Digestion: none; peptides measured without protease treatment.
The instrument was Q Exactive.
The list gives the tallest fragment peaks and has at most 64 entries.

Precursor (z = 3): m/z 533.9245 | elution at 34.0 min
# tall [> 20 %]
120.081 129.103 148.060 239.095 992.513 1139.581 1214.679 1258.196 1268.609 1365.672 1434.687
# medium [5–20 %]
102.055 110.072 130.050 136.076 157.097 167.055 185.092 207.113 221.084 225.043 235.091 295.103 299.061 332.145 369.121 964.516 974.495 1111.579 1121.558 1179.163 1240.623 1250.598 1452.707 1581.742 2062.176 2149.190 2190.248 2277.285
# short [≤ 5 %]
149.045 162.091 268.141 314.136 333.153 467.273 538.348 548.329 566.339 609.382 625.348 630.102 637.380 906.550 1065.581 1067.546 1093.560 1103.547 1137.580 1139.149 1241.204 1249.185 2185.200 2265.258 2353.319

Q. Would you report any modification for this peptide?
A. Yes, it is modified: cyclisation to pyroglutamate on the N-terminus.

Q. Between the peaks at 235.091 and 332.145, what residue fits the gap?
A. The gap equals 97.054 and corresponds to proline (P), which has a residue mass of 97.053.

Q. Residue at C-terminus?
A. Glutamate, written E.

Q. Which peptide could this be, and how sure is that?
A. [-17.0265]-QRAKVAMSHFEPSE
Assignment confidence: 99%
Also possible: nothing close

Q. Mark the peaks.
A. 102.055 is Imm-E, 110.072 is Imm-H, 120.081 is Imm-F, 130.050 is y1-H2O, 148.060 is y1, 157.097 is int PS-CO, 185.092 is int PS, 235.091 is y2, 268.141 is b2, 314.136 is y3-H2O, 332.145 is y3, 467.273 is b4, 538.348 is a5, 548.329 is b5-H2O, 566.339 is b5, 609.382 is a6, 637.380 is b6, 964.516 is a9, 974.495 is b9-H2O, 992.513 is b9, 1111.579 is a10, 1121.558 is b10-H2O, 1139.581 is b10, 1240.623 is a11, 1250.598 is b11-H2O, 1268.609 is b11, 1365.672 is b12, 1434.687 is b13-H2O, 1452.707 is b13

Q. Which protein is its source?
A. Aconitate hydratase, mitochondrial (Aco2, Q99KI0), residues 28 to 41.

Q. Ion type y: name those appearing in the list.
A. y1, y2 and y3.

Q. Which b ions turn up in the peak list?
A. b2, b4, b5, b6, b9, b10, b11, b12 and b13.

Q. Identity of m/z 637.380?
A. Peak m/z 637.380 -> b6: the first 6 residues (QRAKVA), charge 1+.